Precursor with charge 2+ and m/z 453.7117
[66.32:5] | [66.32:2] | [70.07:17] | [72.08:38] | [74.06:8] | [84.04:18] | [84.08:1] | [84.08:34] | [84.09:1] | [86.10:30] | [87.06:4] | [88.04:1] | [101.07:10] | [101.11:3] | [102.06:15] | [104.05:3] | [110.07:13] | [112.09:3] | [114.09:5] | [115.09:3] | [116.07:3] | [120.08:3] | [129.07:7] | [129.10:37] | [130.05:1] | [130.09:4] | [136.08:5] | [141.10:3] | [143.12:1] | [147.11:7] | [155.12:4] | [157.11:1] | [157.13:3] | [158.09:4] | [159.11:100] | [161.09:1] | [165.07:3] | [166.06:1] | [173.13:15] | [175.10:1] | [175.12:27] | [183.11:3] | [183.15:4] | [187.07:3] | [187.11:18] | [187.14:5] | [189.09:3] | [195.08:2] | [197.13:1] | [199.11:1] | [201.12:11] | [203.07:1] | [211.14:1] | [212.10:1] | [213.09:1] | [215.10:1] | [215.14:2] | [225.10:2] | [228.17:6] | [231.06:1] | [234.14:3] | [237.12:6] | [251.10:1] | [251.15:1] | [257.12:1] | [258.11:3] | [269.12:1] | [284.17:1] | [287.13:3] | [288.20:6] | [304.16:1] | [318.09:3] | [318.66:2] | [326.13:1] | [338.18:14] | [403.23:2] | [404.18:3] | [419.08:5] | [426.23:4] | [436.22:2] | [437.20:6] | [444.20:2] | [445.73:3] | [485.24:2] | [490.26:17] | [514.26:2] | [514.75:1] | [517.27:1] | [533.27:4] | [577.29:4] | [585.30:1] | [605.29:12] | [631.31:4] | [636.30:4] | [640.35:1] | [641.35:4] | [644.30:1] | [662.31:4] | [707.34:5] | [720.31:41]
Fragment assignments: 72.08 = immonium V, 84.04 = immonium E-H2O, 88.04 = immonium D, 102.06 = immonium E, 112.09 = immonium R-NH3, 157.11 = y1-H2O, 158.09 = y1-NH3, 159.11 = a2, 175.12 = y1, 187.11 = b2, 237.12 = y4-NH3++, 287.13 = y2-NH3, 304.16 = y2, 318.09 = internal-DDS, 403.23 = y3, 490.26 = y4, 605.29 = y5, 720.31 = y6
Best candidate: SVDDSVER [99%]
Chemical formula: C35H59N11O17
Theoretical neutral mass: 905.4090 Da
Error: -0.2 ppm
Explained intensity: 45%
Observed mass: 905.409 Da

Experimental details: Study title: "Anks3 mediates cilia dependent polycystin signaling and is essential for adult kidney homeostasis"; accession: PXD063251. The sample derives from Mus musculus. The sample: strain: Pkd1 flox/flox; Pax8rtTA; TetOCre; material: primary kidney cell culture; extract: anti-Anks3 immunoprecipitate, 75 kDa gel band. enzyme=trypsin. The instrument was Q Exactive Plus.